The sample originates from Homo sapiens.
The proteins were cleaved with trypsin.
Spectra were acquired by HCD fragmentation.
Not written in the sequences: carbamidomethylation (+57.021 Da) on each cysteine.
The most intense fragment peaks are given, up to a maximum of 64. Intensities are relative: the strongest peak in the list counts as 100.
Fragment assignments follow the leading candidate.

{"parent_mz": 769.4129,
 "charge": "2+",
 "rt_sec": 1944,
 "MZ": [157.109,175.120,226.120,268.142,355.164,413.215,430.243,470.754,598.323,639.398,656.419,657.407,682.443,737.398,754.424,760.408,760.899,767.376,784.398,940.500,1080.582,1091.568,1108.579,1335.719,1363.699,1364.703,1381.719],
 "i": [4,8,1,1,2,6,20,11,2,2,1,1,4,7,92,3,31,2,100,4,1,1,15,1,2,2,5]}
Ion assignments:
- y1, 175.12
- y4, 430.24
- y7, 784.40
- y12, 1381.72
- b5, 639.40
- b6, 754.42
- b9, 1108.58
- b12, 1363.70
- y1-18, 157.11
- y4-17, 413.22
- y7-17, 767.38
- b2-17, 268.14
- b6-17, 737.40
- a9, 1080.58
- p-18^2, 760.41
- p-17^2, 760.90
- internal PQ, 226.12
- internal PQE, 355.16
- b12 13C, 1364.70
Candidate: RQLLQDPQEPSAR
Confidence: very likely
Not ruled out: none
PTMs: none; Chemical formula: C64H108N22O22; Calculated monoisotopic mass: 1536.8009 Da; Precursor error: +6.8 ppm; Matched intensity: 92%; Bonds covered: 5 of 12; Source protein: rRNA methyltransferase 1, mitochondrial (MRM1, Q6IN84); Residues: 317-329; Species: Homo sapiens; Residues the ladder does not order: Q2-Q5, P7-E9, P10-A12